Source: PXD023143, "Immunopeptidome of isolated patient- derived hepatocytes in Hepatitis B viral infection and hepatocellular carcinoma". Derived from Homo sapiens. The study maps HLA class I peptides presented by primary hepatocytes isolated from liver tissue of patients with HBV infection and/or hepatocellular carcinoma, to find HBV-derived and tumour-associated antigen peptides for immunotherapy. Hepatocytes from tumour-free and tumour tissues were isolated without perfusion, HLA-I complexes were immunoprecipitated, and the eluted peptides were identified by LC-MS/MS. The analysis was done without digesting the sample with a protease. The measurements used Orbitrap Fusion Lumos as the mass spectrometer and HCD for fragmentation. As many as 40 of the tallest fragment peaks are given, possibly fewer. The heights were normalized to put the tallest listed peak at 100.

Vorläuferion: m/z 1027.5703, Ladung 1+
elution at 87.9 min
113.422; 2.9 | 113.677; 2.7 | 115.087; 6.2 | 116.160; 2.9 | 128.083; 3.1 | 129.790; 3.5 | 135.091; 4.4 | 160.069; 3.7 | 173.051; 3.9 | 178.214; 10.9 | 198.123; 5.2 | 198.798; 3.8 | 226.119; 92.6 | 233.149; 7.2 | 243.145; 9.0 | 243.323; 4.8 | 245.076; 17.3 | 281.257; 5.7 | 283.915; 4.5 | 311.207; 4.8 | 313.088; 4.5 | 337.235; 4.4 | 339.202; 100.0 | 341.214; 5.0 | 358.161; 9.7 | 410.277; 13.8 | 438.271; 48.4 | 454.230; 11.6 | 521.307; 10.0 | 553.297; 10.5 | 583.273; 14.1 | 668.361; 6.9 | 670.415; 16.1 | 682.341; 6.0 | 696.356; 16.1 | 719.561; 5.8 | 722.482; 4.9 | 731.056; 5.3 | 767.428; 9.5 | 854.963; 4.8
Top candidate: DELPQLVTL
Est. probability: 99%
Calculated mass: 1026.5597 Da
Mass error: +3.2 ppm
Bonds covered: 5 of 8
Fragment ions: 233.149 = y2+, 670.415 = y6+, 245.076 = b2+, 358.161 = b3+, 583.273 = b5+, 696.356 = b6+, 668.361 = a6+